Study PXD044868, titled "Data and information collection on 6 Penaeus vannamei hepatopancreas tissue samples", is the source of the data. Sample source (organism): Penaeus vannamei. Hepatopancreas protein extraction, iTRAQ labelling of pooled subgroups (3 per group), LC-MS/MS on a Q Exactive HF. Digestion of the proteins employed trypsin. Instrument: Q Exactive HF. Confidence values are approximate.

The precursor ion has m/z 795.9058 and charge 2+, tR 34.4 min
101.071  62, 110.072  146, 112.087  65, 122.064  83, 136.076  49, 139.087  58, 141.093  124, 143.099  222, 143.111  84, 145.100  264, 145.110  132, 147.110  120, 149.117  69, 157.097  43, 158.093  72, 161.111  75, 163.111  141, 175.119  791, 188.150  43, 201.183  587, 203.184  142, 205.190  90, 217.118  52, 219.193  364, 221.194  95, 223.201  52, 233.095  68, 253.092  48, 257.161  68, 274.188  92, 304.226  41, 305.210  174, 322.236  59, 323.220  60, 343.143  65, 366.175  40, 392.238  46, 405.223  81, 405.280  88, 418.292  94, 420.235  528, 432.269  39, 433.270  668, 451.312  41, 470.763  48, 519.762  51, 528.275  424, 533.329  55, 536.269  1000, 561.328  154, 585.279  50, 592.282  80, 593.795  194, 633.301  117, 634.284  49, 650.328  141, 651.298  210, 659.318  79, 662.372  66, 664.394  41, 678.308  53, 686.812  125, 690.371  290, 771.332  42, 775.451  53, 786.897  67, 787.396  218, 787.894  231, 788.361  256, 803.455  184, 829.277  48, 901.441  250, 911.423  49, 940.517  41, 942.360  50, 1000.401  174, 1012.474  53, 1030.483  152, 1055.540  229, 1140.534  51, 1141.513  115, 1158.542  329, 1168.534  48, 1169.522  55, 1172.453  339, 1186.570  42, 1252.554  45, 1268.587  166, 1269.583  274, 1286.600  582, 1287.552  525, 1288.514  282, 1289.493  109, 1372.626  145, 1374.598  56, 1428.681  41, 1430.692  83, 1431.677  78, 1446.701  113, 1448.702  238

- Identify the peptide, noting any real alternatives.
  1) (+304.21)-QQELHDMMVR (99%)

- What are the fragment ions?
  175.12 is y1; 274.19 is y2; 405.22 is y3; 536.27 is y4; 651.30 is y5; 788.36 is y6; 901.44 is y7; 1030.48 is y8; 1158.54 is y9; 433.27 is b1; 561.33 is b2; 690.37 is b3; 803.46 is b4; 940.52 is b5; 470.76 is b5++; 1055.54 is b6; 528.28 is b6++; 1186.57 is b7; 593.80 is b7++; 659.32 is b8++; 158.09 is y1-NH3; 257.16 is y2-NH3; 771.33 is y6-NH3; 1012.47 is y8-H2O; 1140.53 is y9-H2O; 1141.51 is y9-NH3; 519.76 is b6-NH3++; 585.28 is b7-NH3++; 405.28 is a1; 533.33 is a2; 662.37 is a3; 786.90 is prec-H2O++; 787.40 is prec-NH3++; 253.09 is int. HD; 366.18 is int. LHD; 101.07 is imm(Q); 110.07 is imm(H); 112.09 is imm(R-NH3); 305.21 is cleaved tag; 787.89 is prec-NH3++ 13C